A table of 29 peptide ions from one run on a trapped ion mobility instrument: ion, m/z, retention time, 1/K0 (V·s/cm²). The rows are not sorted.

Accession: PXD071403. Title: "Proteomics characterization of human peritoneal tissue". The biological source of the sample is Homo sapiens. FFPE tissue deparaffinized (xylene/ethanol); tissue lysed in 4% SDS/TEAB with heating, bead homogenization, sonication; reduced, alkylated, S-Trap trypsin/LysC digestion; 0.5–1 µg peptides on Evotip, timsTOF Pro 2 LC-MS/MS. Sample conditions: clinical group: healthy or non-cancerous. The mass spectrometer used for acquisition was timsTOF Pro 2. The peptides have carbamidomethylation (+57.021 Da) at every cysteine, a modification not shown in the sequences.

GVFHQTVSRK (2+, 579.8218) RT 7.4 min; 1/K0 = 0.889
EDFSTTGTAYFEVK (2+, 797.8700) RT 27.0 min; 1/K0 = 1.037
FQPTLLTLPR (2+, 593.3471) RT 39.3 min; 1/K0 = 0.897
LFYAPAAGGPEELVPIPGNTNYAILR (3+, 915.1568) RT 39.0 min; 1/K0 = 0.980
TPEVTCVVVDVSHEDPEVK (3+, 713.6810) RT 26.6 min; 1/K0 = 0.966
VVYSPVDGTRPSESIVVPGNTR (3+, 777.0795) RT 22.7 min; 1/K0 = 0.926
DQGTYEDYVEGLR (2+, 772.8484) RT 26.1 min; 1/K0 = 1.000
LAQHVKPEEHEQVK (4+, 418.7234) RT 6.0 min; 1/K0 = 0.743
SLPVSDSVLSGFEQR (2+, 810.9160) RT 31.5 min; 1/K0 = 1.036
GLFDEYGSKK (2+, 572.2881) RT 16.9 min; 1/K0 = 0.856
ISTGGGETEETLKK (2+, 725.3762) RT 8.3 min; 1/K0 = 1.001
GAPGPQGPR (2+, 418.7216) RT 4.6 min; 1/K0 = 0.733
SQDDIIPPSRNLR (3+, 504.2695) RT 14.9 min; 1/K0 = 0.726
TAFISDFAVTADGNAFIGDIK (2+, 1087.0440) RT 37.9 min; 1/K0 = 1.192
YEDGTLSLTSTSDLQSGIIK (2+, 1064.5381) RT 31.0 min; 1/K0 = 1.217
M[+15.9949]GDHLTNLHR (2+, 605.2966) RT 7.4 min; 1/K0 = 0.903
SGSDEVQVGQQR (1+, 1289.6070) RT 7.5 min; 1/K0 = 1.533
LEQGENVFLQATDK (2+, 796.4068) RT 25.0 min; 1/K0 = 1.026
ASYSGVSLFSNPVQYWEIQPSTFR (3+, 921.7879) RT 40.4 min; 1/K0 = 1.074
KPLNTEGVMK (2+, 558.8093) RT 9.4 min; 1/K0 = 0.883
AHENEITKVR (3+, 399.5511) RT 5.8 min; 1/K0 = 0.735
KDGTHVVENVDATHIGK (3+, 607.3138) RT 11.9 min; 1/K0 = 0.868
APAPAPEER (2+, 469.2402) RT 5.6 min; 1/K0 = 0.818
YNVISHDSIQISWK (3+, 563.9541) RT 41.8 min; 1/K0 = 0.793
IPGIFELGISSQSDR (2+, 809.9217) RT 34.5 min; 1/K0 = 1.044
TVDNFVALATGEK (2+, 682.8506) RT 27.9 min; 1/K0 = 0.958
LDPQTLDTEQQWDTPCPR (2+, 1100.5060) RT 25.1 min; 1/K0 = 1.170
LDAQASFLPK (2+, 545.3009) RT 23.1 min; 1/K0 = 0.854
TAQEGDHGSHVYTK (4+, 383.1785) RT 4.2 min; 1/K0 = 0.715